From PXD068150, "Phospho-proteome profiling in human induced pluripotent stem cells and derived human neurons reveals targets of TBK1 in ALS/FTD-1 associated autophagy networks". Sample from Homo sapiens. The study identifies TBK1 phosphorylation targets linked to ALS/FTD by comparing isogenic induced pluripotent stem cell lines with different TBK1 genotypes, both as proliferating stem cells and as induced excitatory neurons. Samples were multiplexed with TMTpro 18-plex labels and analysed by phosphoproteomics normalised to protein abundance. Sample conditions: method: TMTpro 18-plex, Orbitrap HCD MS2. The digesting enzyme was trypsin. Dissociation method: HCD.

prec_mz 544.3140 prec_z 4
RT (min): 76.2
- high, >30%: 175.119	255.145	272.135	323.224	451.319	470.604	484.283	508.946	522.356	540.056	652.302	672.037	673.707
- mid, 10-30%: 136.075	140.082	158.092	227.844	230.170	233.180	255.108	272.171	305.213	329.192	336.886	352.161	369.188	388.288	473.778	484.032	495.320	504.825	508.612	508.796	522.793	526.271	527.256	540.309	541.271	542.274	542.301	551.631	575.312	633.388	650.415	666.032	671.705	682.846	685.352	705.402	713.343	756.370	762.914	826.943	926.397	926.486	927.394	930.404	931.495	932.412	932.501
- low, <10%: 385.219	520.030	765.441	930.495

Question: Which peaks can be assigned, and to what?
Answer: 451.319 (y1) | 522.356 (y2) | 650.415 (y3) | 765.441 (y4) | 504.825 (b3(2+)) | 336.886 (b3(3+)) | 705.402 (b7(2+)) | 470.604 (b7(3+)) | 762.914 (b8(2+)) | 508.946 (b8(3+)) | 826.943 (b9(2+)) | 551.631 (b9(3+)) | 575.312 (b10(3+)) | 633.388 (y3-NH3) | 540.056 (parent-NH3(4+)) | 305.213 (tag ion) | 540.309 (parent-NH3(4+) 13C)

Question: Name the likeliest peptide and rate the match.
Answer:
- [+304.2071]-RK[+304.2071]DSAQDDQAK[+304.2071] [probable, 95%]

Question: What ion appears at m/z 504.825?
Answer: The m/z 504.825 peak is b3(2+), meaning the first 3 residues (RKD), charge 2+.

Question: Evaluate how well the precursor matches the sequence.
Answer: Calculated m/z: 544.3141; error: -0.2 ppm.